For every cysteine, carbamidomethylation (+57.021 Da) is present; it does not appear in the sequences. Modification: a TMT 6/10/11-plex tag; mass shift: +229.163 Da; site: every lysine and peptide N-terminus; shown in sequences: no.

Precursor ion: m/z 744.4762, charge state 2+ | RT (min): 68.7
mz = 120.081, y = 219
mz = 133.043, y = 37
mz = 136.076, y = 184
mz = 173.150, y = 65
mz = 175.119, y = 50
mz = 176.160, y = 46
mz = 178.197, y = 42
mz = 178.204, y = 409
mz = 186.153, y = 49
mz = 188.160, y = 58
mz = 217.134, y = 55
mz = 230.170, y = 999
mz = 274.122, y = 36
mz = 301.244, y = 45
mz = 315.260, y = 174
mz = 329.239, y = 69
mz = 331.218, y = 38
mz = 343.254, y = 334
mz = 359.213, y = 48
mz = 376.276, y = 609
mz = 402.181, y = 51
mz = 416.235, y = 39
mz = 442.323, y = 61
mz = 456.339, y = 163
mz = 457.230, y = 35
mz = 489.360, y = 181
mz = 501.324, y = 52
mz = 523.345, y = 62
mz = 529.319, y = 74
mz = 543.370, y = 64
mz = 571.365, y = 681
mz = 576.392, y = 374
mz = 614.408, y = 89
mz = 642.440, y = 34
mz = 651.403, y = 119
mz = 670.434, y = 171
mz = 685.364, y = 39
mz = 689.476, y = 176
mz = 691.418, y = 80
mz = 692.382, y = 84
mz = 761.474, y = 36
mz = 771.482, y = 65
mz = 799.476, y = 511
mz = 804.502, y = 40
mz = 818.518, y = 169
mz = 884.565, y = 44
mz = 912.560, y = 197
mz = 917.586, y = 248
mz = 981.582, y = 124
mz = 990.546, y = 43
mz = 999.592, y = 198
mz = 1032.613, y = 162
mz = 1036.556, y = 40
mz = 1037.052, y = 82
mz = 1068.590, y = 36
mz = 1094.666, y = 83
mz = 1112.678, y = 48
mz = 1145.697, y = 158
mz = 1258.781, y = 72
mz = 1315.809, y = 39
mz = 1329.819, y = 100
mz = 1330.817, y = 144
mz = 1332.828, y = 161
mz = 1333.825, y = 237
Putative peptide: LLDVEISIK
Match probability: 0.99
Formula: C63[13C]8H124N12[15N]2O19; Calculated monoisotopic mass: 1486.9376 Da; Mass error: +0.1 ppm; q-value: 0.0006; Source protein: Aldehyde dehydrogenase, cytosolic 1 (Aldh1a7, O35945); Protein positions: 120-128; Taxon: Mus musculus; Specificity: one end was not made by the enzyme
Marked peaks:
230.170 whole tag
315.260 a1
343.254 b1
376.276 y1
456.339 b2
457.230 int(LDVE)
489.360 y2
543.370 a3
571.365 b3
576.392 y3
642.440 a4
670.434 b4
689.476 y4
771.482 a5
799.476 b5
818.518 y5
884.565 a6
912.560 b6
917.586 y6
981.582 b7-H2O
999.592 b7
1032.613 y7
1094.666 b8-H2O
1112.678 b8
1145.697 y8

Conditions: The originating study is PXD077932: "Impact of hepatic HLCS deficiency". Source organism: Mus musculus. Proteins were cut into peptides with trypsin. Fragment spectra were generated by HCD and measured on Orbitrap Fusion Lumos.